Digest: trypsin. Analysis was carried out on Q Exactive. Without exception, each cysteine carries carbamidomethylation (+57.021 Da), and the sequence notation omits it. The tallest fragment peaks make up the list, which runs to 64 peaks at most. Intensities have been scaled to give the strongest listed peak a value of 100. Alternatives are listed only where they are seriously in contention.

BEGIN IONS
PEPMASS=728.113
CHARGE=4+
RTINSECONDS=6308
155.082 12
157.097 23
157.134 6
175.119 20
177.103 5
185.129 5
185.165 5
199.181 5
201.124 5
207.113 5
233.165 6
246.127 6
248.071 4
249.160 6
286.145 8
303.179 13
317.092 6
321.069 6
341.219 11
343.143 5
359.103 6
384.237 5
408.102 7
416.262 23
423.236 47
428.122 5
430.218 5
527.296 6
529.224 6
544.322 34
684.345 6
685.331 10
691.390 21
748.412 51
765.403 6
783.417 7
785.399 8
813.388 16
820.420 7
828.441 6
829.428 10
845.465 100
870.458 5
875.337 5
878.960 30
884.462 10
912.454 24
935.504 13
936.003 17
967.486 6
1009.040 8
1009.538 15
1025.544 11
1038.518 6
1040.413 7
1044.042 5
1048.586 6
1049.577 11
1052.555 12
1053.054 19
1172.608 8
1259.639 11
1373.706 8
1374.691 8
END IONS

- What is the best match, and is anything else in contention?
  {"GVESCCLSFIVQRPTSNEPGFQLQR": "99%"}

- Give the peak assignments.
  155.082: internal PG | 157.097: b2+ | 175.119: y1+ | 201.124: internal LS | 248.071: internal SC | 303.179: y2+ | 321.069: internal CC | 341.219: internal IVQ | 384.237: internal VQR | 408.102: internal SCC | 416.262: y3+ | 423.236: y7++ | 527.296: y4-NH3+ | 529.224: internal PTSNE | 544.322: y4+ | 691.390: y5+ | 748.412: y6+ | 765.403: y13++ | 820.420: y14-H2O++ | 828.441: y7-NH3+ | 829.428: y14++ | 845.465: y7+ | 875.337: b8-H2O+ | 878.960: y15++ | 935.504: y16++ | 936.003: y16++ M+1 | 1009.040: y17++ | 1009.538: y17++ M+1 | 1040.413: b9+ | 1044.042: y18-NH3++ | 1052.555: y18++ | 1053.054: y18++ M+1

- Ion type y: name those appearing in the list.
  y1, y2, y3, y4, y5, y6, y7, y13, y14, y15, y16, y17 and y18.

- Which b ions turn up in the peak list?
  b2 and b9.

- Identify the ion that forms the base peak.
  You are looking at y7+ at m/z 845.465, which corresponds to the last 7 residues (PGFQLQR), charge 1+.

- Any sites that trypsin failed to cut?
  No site was missed.